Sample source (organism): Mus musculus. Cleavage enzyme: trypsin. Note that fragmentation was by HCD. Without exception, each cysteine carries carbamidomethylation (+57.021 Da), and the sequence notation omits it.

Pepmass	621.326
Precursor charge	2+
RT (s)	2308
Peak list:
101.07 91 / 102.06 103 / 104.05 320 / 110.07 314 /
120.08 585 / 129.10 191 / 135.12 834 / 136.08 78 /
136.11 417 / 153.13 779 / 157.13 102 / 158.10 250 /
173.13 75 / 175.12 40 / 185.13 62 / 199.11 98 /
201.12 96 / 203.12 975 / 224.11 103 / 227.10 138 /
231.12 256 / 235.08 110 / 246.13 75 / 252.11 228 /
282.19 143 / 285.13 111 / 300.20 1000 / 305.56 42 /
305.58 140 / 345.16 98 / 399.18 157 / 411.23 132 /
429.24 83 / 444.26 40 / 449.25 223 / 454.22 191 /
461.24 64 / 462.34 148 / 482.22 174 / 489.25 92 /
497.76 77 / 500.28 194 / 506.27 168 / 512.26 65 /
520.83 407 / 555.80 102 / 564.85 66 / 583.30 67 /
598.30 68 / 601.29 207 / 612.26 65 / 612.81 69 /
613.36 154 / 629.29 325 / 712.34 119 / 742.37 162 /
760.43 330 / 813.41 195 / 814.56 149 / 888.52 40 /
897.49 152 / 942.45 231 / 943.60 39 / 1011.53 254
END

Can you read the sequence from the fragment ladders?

The precursor ion at m/z 621.326 carries charge 2+, so its neutral mass is 1240.637 Da.

Beginning at water plus a proton (19.018), read the y ions from the C-terminus:
y1 153.13: +134.11 = K(+6.02)
y2 300.20: +147.07 = F
y3 429.24: +129.04 = E
y4 500.28: +71.04 = A
y5 613.36: +113.08 = L/I
y6 760.43: +147.07 = F
y7 897.49: +137.06 = H
y8 1011.53: +114.04 = N
MH+ exceeds the last y ion by 230.11, corresponding to possibly M + V

Reading the b ions from the N-terminus, with a proton (1.007) as the start:
b2 231.12: +230.11 = possibly M + V
b3 345.16: +114.04 = N
b4 482.22: +137.06 = H
b5 629.29: +147.07 = F
b6 742.37: +113.08 = L/I
b7 813.41: +71.04 = A
b8 942.45: +129.04 = E
Delta mass, final b ion to full peptide (MH+ minus water): 281.18 = an unresolved gap

What the steps support is [gap 230.11]NHFLAEFK(+6); they leave the rest open. L = Leu or Ile.

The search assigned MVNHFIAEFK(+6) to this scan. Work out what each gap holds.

230.11: MV, 230.109 by calculation
The peptide's calculated mass is 1240.637 Da.

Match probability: 0.99
Assignments: y2 (300.20); a2 (203.12); y1-H2O (135.12); y1 (153.13); immonium F (120.08); y1-NH3 (136.11); y6 (760.43); b5 (629.29); immonium M (104.05); immonium H (110.07); b2 (231.12); y8 (1011.53); b8 (942.45); internal NH (252.11); y7++ (449.25); a5 (601.29); b7 (813.41); y4 (500.28); a4 (454.22); b4 (482.22); y8++ (506.27); b6 (742.37); internal NHF (399.18); y5 (613.36); y7 (897.49); y2-H2O (282.19); y3-H2O (411.23); internal HF (285.13); internal NH-CO (224.11); immonium E (102.06); internal IA-CO (157.13); y9++ (555.80); b3 (345.16); y3 (429.24); y8-NH3++ (497.76); precursor-NH3++ (612.81); b5-NH3 (612.26); internal NHFI (512.26); internal FIAE (461.24); internal IA (185.13)